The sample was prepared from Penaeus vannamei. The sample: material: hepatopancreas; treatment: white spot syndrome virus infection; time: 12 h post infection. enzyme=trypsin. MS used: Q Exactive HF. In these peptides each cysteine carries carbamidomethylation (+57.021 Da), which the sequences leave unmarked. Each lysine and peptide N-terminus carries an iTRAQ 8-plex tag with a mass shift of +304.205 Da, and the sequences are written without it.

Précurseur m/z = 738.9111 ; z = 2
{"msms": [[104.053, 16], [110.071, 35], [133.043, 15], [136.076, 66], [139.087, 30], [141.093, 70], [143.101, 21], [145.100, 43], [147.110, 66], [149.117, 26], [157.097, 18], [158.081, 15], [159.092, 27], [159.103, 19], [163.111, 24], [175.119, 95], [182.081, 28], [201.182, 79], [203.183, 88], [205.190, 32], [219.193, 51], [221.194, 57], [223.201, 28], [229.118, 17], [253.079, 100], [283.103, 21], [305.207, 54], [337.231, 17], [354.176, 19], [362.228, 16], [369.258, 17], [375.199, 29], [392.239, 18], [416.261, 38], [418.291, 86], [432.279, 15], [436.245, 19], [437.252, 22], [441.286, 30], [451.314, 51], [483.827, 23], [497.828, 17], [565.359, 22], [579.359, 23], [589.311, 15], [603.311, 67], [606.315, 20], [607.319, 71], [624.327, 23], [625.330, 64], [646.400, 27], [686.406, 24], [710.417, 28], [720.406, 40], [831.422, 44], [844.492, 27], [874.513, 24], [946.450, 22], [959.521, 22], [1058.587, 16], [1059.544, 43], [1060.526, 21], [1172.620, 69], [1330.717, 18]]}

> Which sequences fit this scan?
LLDLDVEAER
Probability correct: 0.99

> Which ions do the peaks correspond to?
y1 (175.119); y3 (375.199); y5 (603.311); y7 (831.422); b5 (874.513); y8 (946.450); y9 (1059.544)

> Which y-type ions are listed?
y1, y3, y5, y7, y8 and y9.

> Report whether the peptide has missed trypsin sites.
Count: 0.

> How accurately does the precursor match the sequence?
Against the calculated m/z of 738.9142, the error is -4.2 ppm.